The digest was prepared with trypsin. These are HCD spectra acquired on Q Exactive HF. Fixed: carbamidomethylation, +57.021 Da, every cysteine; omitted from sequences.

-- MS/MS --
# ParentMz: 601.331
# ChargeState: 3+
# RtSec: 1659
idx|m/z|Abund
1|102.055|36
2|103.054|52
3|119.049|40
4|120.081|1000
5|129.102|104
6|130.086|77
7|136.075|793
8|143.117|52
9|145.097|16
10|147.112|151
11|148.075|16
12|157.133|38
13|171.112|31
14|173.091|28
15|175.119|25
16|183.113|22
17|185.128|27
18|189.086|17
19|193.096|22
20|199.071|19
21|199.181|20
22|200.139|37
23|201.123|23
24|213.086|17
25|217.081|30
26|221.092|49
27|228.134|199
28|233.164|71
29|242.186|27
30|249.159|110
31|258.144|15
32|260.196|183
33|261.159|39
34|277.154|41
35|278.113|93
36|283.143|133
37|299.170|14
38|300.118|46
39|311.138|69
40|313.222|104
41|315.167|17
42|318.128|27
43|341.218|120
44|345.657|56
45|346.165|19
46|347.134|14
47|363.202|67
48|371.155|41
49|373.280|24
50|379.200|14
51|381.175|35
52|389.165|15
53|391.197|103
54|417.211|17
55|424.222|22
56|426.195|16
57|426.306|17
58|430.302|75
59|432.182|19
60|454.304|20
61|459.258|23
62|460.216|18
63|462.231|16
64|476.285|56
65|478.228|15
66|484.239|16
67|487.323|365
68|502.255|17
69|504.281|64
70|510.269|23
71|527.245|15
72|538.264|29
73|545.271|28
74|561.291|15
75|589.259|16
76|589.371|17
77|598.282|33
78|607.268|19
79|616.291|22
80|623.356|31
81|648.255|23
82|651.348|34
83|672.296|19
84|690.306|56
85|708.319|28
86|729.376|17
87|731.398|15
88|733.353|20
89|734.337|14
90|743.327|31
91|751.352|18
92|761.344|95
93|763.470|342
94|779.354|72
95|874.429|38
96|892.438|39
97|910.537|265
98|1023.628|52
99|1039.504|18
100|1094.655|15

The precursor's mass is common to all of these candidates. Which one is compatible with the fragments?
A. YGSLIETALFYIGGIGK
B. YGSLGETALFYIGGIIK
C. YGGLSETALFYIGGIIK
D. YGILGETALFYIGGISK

Answer: C, YGGLSETALFYIGGIIK. Matched b and y ion counts: 2 for A, 16 for B, 18 for C and 3 for D.

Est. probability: 0.99
Marked peaks:
- imm E, 102.055
- imm F, 120.081
- y1-H2O, 129.102
- y1-NH3, 130.086
- imm Y, 136.075
- int. GL-CO, 143.117
- int. TA-CO, 145.097
- y1, 147.112
- int. AL-CO, 157.133
- int. GL, 171.112
- int. TA, 173.091
- int. LS-H2O, 183.113
- int. AL, 185.128
- int. SE-CO, 189.086
- a2, 193.096
- int. SE-H2O, 199.071
- int. LS, 201.123
- int. SE, 217.081
- b2, 221.092
- int. GGL, 228.134
- int. LF-CO, 233.164
- y2-H2O, 242.186
- int. YI-CO, 249.159
- int. GLS, 258.144
- y2, 260.196
- int. LF, 261.159
- int. YI, 277.154
- b3, 278.113
- int. FY-CO, 283.143
- int. SET-H2O, 300.118
- int. FY, 311.138
- int. GGLS, 315.167
- int. SET, 318.128
- int. IGGI, 341.218
- a4, 363.202
- y3, 373.280
- int. SETA, 389.165
- b4, 391.197
- int. LFY, 424.222
- y4, 430.302
- b5-H2O, 460.216
- b5, 478.228
- y5, 487.323
- b6-H2O, 589.259
- b6, 607.268
- b7-H2O, 690.306
- b7, 708.319
- b8-H2O, 761.344
- y7, 763.470
- b8, 779.354
- b9-H2O, 874.429
- b9, 892.438
- y8, 910.537
- y9, 1023.628
- b10, 1039.504
- y10, 1094.655